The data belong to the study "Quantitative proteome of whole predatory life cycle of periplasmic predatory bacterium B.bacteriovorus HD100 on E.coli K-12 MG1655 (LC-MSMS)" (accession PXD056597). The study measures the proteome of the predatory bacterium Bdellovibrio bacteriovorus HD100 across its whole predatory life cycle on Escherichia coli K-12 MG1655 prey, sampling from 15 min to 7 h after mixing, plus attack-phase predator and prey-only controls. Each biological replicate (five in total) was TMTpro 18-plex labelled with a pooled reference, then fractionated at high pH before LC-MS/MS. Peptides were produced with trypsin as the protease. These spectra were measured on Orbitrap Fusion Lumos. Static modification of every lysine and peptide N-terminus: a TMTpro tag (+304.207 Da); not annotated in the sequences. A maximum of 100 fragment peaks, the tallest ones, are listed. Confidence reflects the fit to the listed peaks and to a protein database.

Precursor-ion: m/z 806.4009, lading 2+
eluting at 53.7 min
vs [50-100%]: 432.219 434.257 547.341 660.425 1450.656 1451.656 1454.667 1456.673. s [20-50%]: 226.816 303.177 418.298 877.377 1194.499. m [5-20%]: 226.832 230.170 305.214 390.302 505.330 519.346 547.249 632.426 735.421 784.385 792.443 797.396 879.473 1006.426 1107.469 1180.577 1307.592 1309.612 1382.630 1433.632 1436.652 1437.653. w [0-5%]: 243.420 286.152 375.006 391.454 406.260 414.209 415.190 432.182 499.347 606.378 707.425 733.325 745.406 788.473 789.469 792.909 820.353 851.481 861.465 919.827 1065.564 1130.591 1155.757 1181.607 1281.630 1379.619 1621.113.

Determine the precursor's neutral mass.
1610.787 Da, the result of (m/z minus 1.00728) times 2.

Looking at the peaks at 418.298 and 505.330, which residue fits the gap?
Between the peaks lies a gap of 87.032, matching serine (S), for which the residue mass is 87.032.

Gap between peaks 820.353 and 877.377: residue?
Between the peaks lies a gap of 57.024, matching glycine (G), for which the residue mass is 57.021.

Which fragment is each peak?
303.177 y3, 432.219 y4, 547.249 y5, 733.325 y6, 820.353 y7, 877.377 y8, 1006.426 y9, 1107.469 y10, 1194.499 y11, 418.298 b1, 505.330 b2, 606.378 b3, 735.421 b4, 792.443 b5, 879.473 b6, 1180.577 b8, 1309.612 b9, 286.152 y3-NH3, 414.209 y4-H2O, 415.190 y4-NH3, 861.465 b6-H2O, 390.302 a1, 707.425 a4, 851.481 a6, 1281.630 a9, 797.396 precursor-H2O(2+), 305.214 whole tag

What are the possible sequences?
{"LSTEGSWDEGAR": 0.99}